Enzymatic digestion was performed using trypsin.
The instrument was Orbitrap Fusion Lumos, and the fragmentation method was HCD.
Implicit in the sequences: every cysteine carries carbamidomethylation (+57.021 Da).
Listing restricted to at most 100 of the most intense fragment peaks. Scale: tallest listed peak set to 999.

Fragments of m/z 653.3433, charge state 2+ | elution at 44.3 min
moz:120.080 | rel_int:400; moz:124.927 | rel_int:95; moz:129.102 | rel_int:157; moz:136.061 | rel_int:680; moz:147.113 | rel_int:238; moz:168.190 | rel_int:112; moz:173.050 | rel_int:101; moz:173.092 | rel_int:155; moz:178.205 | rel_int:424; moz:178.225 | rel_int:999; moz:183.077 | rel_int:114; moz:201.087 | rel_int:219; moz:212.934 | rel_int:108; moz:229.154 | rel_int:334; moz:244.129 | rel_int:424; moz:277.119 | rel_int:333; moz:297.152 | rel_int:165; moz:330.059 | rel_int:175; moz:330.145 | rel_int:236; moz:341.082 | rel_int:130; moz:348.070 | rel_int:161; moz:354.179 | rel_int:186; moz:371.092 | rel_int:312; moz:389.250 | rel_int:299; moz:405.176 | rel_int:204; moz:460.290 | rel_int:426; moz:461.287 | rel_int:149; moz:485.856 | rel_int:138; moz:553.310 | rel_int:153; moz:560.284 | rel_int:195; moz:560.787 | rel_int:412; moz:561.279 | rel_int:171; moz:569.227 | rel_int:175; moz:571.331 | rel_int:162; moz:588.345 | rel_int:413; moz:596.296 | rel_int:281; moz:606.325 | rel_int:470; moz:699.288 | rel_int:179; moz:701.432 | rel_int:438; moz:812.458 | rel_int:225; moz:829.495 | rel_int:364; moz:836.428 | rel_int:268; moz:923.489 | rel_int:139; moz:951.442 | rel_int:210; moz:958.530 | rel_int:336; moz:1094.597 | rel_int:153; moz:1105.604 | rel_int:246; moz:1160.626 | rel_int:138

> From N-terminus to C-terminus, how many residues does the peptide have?
10 amino acid residues.

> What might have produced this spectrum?
EAFEQLQAK(+114.04)K
Confidence: near certain

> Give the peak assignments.
- y5, 701.432
- y3, 460.290
- y4, 588.345
- imm. F, 120.080
- y6, 829.495
- y7, 958.530
- y2, 389.250
- y8, 1105.604
- y1, 147.113
- b3-H2O, 330.145
- y6-NH3, 812.458
- b2, 201.087
- FEQ internal, 405.176
- y4-NH3, 571.331
- y1-H2O, 129.102
- a2, 173.092
- y8++, 553.310
- b2-H2O, 183.077

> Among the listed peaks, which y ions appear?
y1, y2, y3, y4, y5, y6, y7 and y8.